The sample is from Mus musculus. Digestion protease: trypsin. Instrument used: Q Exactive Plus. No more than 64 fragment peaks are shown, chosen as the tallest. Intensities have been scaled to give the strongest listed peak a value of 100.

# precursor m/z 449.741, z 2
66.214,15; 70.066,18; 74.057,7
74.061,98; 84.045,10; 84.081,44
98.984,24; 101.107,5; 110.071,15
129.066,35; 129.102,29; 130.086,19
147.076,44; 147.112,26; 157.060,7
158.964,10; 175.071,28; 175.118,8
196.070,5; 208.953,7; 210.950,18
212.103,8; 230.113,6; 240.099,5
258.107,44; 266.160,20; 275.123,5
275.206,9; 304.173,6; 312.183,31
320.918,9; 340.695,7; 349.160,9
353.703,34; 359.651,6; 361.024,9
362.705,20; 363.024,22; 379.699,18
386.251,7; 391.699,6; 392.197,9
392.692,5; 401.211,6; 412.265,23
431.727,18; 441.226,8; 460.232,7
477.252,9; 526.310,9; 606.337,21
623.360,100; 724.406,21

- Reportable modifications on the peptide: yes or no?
  Negative.

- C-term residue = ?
  Lysine, written K.

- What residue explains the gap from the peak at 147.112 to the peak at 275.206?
  The gap amounts to 128.094; the matching residue is lysine (K) at residue mass 128.095.

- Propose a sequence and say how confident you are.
  SSTPNHKK (very strong)

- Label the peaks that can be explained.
  147.112: y1+, 275.206: y2+, 412.265: y3+, 526.310: y4+, 623.360: y5+, 312.183: y5++, 724.406: y6+, 362.705: y6++, 175.071: b2+, 129.102: y1-H2O+, 130.086: y1-NH3+, 606.337: y5-NH3+, 353.703: y6-H2O++, 157.060: b2-H2O+, 258.107: b3-H2O+, 147.076: a2+, 441.226: parent-NH3++, 212.103: internal-PN, 266.160: internal-HK, 349.160: internal-PNH, 477.252: internal-PNHK, 70.066: Imm-P, 74.061: Imm-T, 84.081: Imm-K-NH3, 101.107: Imm-K, 110.071: Imm-H

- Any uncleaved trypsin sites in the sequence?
  1, located after K7.

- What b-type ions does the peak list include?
  b2.

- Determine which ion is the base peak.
  mz=623.360; ion=y5+; description=the last 5 residues (PNHKK), charge 1+